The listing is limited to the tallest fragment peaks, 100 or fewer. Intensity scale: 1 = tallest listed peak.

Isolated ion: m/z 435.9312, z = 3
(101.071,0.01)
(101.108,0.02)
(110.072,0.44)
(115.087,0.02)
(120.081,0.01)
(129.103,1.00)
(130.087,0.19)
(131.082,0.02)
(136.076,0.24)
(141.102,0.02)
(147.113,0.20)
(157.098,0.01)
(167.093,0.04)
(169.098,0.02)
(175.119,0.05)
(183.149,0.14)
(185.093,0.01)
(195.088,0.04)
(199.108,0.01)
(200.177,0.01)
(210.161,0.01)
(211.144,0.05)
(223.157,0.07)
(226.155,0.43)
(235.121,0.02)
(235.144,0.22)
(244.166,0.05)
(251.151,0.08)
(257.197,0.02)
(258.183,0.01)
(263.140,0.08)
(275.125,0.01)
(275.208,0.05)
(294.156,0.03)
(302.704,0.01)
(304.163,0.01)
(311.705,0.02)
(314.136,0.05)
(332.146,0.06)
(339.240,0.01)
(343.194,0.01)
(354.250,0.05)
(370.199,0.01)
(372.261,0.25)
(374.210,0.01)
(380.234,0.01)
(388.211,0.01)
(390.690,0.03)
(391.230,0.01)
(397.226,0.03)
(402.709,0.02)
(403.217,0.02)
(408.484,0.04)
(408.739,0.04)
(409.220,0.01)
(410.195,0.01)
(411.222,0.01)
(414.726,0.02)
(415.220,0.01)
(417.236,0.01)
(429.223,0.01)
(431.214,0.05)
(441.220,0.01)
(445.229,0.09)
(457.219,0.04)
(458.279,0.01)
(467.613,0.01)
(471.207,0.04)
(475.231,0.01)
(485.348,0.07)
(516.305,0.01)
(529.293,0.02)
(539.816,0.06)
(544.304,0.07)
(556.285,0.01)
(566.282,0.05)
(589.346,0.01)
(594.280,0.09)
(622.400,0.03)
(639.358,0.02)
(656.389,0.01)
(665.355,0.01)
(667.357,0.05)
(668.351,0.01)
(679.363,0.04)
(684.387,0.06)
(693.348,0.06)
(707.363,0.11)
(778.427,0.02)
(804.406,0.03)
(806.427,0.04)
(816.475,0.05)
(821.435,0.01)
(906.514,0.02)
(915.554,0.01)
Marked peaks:
| m/z | ion |
|---|---|
| 147.113 | y1 |
| 275.208 | y2 |
| 372.261 | y3 |
| 485.348 | y4 |
| 622.400 | y5 |
| 311.705 | y5^2 |
| 380.234 | y6^2 |
| 816.475 | y7 |
| 408.739 | y7^2 |
| 915.554 | y8 |
| 458.279 | y8^2 |
| 539.816 | y9^2 |
| 589.346 | y10^2 |
| 391.230 | b3 |
| 684.387 | b6 |
| 821.435 | b7 |
| 411.222 | b7^2 |
| 129.103 | y1-18 |
| 130.087 | y1-17 |
| 257.197 | y2-18 |
| 258.183 | y2-17 |
| 354.250 | y3-18 |
| 210.161 | b2-18 |
| 211.144 | b2-17 |
| 374.210 | b3-17 |
| 667.357 | b6-17 |
| 804.406 | b7-17 |
| 402.709 | b7-17^2 |
| 101.108 | a1 |
| 200.177 | a2 |
| 656.389 | a6 |
| 294.156 | internal-VGH |
| 332.146 | internal-GHH |
| 339.240 | internal-IPK |
| 388.211 | internal-HHI |
| 431.214 | internal-VGHH |
| 445.229 | internal-GHHI |
| 457.219 | internal-YVGH |
| 110.072 | H immonium |
| 136.076 | Y immonium |
Peptide: KVYVGHHIPKK (prob. 99%)
Modifications: none
Share of listed intensity explained: 60%
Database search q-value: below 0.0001
Taxon: Neurospora crassa
Order taken from the database: none

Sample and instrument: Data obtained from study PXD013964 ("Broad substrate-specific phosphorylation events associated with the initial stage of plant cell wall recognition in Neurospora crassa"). Origin (species): Neurospora crassa. Recorded for this sample: strain: FGSC 2489; genotype: wild type; medium: Vogel's salts, pre-grown on 2% sucrose; treatment: D-galacturonic acid + L-rhamnose; dose: 1 mM each; time: 2 minute. Digestion: trypsin. The mass spectrometer was Q Exactive.